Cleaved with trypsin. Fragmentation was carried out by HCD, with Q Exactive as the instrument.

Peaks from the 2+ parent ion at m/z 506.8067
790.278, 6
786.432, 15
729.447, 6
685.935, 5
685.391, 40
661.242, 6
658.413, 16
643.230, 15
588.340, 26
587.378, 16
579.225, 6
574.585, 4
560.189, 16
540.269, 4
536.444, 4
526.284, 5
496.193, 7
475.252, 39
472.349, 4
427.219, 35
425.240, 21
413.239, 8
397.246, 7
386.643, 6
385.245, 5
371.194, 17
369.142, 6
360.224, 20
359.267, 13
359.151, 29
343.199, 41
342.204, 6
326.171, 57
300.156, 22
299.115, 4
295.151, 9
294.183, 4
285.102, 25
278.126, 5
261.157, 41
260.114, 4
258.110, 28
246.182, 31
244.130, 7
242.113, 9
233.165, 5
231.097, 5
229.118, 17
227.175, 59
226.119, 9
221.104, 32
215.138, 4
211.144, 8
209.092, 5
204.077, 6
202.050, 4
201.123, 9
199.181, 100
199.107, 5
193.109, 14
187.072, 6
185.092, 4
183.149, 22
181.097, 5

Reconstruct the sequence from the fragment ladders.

The precursor at m/z 506.8067 with charge 2+ has a neutral mass of 1011.599 Da.

Take water plus a proton (19.018) as the start and read the y series from the C-terminus:
y2 261.157: +242.139 = a gap consistent with E + L/I, or K + N
y3 360.224: +99.067 = V
y4 475.252: +115.028 = D
y5 588.340: +113.088 = L/I
y6 685.391: +97.051 = P
y7 786.432: +101.041 = T
Last y ion to MH+: 226.17 = a mass that would fit L/I + L/I

What the steps support is [226.17 Da]TPLDV[242.139 Da]; they leave the rest open. Each L may be isoleucine.

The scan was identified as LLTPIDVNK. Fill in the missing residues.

LL weighs 226.168, for the gap of 226.17.
NK weighs 242.138, for the gap of 242.139.
Total: 1011.596 Da calculated, 1011.599 Da from the precursor.

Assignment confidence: near certain
Peak labels: 199.181 = a(2)+, 227.175 = b(2)+, 244.130 = y(2)-NH3+, 261.157 = y(2)+, 326.171 = int PID, 343.199 = y(6)++, 360.224 = y(3)+, 425.240 = int PIDV, 427.219 = int TPID, 475.252 = y(4)+, 588.340 = y(5)+, 685.391 = y(6)+, 786.432 = y(7)+